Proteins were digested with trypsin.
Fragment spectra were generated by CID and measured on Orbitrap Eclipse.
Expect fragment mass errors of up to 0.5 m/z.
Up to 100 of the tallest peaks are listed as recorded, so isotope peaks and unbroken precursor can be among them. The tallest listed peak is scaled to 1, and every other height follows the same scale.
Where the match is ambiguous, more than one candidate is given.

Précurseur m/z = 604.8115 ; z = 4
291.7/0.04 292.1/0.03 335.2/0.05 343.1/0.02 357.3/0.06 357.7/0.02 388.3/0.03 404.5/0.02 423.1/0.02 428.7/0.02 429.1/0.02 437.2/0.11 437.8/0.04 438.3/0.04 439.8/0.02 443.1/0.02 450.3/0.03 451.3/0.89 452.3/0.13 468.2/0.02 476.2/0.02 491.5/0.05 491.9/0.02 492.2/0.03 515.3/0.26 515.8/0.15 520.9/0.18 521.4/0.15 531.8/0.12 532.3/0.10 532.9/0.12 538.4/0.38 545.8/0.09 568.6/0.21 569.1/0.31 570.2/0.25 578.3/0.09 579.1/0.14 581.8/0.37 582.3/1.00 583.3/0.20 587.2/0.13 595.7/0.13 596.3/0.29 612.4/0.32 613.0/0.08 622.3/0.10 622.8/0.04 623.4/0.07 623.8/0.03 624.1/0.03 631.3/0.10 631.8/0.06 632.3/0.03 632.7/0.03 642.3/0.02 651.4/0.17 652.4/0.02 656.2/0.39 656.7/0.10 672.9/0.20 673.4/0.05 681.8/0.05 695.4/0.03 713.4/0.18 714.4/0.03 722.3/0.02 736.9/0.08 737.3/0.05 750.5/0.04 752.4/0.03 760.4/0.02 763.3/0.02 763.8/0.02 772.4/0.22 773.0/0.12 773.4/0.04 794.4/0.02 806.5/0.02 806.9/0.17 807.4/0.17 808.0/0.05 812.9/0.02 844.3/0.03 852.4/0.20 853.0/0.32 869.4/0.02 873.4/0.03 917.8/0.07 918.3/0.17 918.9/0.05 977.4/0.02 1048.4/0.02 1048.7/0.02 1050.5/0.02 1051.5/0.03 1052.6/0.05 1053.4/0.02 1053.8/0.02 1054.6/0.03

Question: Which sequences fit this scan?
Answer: [+304.2071]-HVQWSATFPNAC[+57.0215]MMK[+304.2071]
Confidence: high
Other possibilities: nothing close

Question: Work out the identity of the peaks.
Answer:
m/z 451.3: y1
m/z 582.3: y2
m/z 713.4: y3
m/z 873.4: y4
m/z 437.2: y4++
m/z 578.3: y7++
m/z 631.3: b8++
m/z 736.9: b10++
m/z 852.4: b12++
m/z 918.3: b13++
m/z 651.4: b3-H2O
m/z 622.3: b8-H2O++
m/z 772.4: b11++ or y11-H2O++
m/z 452.3: y1 13C
m/z 583.3: y2 13C
m/z 714.4: y3 13C

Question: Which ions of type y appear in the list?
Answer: y1, y2, y3, y4 and y7.